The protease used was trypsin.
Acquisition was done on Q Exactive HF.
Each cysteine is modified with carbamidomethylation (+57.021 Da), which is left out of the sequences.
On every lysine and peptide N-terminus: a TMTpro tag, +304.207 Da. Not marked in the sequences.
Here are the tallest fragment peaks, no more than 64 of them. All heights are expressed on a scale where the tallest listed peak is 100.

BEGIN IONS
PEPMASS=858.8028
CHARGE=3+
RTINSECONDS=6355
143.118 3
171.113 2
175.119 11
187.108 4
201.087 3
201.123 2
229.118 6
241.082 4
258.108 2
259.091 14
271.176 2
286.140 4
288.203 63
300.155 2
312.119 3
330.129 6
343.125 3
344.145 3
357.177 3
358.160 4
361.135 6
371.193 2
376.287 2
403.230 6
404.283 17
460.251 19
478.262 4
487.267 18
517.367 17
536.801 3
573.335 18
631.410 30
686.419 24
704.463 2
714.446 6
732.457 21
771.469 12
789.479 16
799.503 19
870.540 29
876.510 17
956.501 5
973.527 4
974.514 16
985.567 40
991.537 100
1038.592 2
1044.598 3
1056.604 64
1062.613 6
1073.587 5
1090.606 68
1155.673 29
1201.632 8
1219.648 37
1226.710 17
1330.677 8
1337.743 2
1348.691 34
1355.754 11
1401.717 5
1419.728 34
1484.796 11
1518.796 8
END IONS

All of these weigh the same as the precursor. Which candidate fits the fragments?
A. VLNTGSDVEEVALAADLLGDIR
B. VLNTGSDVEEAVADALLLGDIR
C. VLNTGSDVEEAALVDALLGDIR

Selected: B, VLNTGSDVEEAVADALLLGDIR. Matched ions (b and y): 21 for A, 26 for B and 21 for C.

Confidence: confident, 99%
Fragment annotation: 143.118: internal AV-CO, 171.113: internal AV, 175.119: y1, 201.087: internal EA, 201.123: internal VE-CO, 229.118: internal VE, 241.082: internal EE-H2O, 258.108: internal ADA, 259.091: internal EE, 271.176: y2-NH3, 286.140: internal VAD, 288.203: y2, 300.155: internal EAV, 312.119: internal EEA-H2O, 330.129: internal EEA, 344.145: internal DVE, 357.177: internal AVAD, 358.160: internal VEE, 361.135: internal TGSD, 371.193: internal EAVA, 376.287: a1, 403.230: y3, 404.283: b1, 460.251: y4, 517.367: b2, 573.335: y5, 631.410: b3, 686.419: y6, 704.463: a4, 714.446: b4-H2O, 732.457: b4, 771.469: b5-H2O, 789.479: b5, 799.503: y7, 870.540: y8, 876.510: b6, 973.527: b7-H2O, 974.514: b7-NH3, 985.567: y9, 991.537: b7, 1038.592: y10-H2O, 1056.604: y10, 1062.613: a8, 1073.587: b8-NH3, 1090.606: b8, 1155.673: y11, 1201.632: b9-H2O, 1219.648: b9, 1226.710: y12, 1330.677: b10-H2O, 1337.743: y13-H2O, 1348.691: b10, 1355.754: y13, 1401.717: b11-H2O, 1419.728: b11, 1484.796: y14, 1518.796: b12